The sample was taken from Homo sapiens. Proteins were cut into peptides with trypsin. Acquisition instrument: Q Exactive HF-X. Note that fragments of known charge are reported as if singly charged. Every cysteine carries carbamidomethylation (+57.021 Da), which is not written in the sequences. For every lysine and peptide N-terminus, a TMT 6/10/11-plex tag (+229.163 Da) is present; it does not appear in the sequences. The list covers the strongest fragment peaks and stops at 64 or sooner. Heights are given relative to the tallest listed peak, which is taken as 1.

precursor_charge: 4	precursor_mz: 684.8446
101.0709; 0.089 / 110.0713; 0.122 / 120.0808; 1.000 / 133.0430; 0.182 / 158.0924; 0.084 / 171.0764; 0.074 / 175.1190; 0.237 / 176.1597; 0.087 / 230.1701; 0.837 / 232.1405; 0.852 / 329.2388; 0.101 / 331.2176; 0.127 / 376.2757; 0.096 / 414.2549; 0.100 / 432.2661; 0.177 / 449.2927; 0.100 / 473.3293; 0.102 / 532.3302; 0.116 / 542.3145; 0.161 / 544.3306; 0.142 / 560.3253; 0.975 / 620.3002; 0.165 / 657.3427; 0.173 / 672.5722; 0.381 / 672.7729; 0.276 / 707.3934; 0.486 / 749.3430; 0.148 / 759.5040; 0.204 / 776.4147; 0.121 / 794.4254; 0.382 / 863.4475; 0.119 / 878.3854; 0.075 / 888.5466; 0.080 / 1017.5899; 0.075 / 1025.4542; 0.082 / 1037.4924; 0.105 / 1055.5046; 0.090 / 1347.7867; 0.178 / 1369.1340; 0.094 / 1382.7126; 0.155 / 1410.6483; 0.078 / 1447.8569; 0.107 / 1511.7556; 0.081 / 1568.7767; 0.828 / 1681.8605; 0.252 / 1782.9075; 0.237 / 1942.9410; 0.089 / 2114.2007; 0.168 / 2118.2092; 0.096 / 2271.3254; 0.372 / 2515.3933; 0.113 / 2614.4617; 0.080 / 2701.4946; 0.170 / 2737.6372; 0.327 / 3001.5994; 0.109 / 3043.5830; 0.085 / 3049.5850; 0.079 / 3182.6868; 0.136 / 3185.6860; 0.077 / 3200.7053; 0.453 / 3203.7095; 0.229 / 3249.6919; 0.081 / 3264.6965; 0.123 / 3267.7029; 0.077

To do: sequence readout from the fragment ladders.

The precursor ion (m/z 684.8446, charge 4+) has a neutral mass of 2735.349 Da.

y ions read from the C-terminal end; the starting point is water plus a proton (19.018):
y1 175.1190: +156.1012 = R
y2 232.1405: +57.0215 = G
y? 620.3002: +388.1597 = a gap, not read here
y? 749.3430: +129.0428 = E
y? 878.3854: +129.0424 = E
y? 1025.4542: +147.0688 = F
y? 1382.7126: +357.2584 = K(+229.16)
y? 1511.7556: +129.0430 = E
y? 1568.7767: +57.0211 = G
y? 1681.8605: +113.0838 = L/I
y? 1782.9075: +101.0470 = T
y? 1942.9410: +160.0335 = C(+57.02)
Beyond the last y ion, up to the whole peptide (MH+): 793.42 = a gap, not read here

Reading the b ions from the N-terminus, with a proton (1.007) as the start:
b1 331.2176: +330.2103 = T with the terminal +229.16
b2 432.2661: +101.0485 = T
b3 560.3253: +128.0592 = Q
b4 707.3934: +147.0681 = F
b5 794.4254: +87.0320 = S
b7 1055.5046: +261.0792 = a gap (could be C(+57.02) + T, or M(+15.99) + N, in either order)

Together the steps give TTQFSCTLGEKFEE[388.1597 Da]GR, with each open stretch written as its mass. Each L may be isoleucine.

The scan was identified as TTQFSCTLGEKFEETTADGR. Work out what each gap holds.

- TTAD: calculated 388.159, observed 388.1597
The whole peptide comes to 2735.348 Da, against 2735.349 measured.

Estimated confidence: 99%
What each peak is:
175.1190 y1+
232.1405 y2+
620.3002 y6+
749.3430 y7+
878.3854 y8+
1025.4542 y9+
1382.7126 y10+
1511.7556 y11+
1568.7767 y12+
1681.8605 y13+
1782.9075 y14+
1942.9410 y15+
331.2176 b1+
432.2661 b2+
560.3253 b3+
707.3934 b4+
794.4254 b5+
1055.5046 b7+
158.0924 y1-NH3+
414.2549 b2-H2O+
542.3145 b3-H2O+
776.4147 b5-H2O+
1037.4924 b7-H2O+
532.3302 a3+
544.3306 int. GEK
101.0709 immonium Q
120.0808 immonium F
133.0430 immonium C(cam)
230.1701 tag ion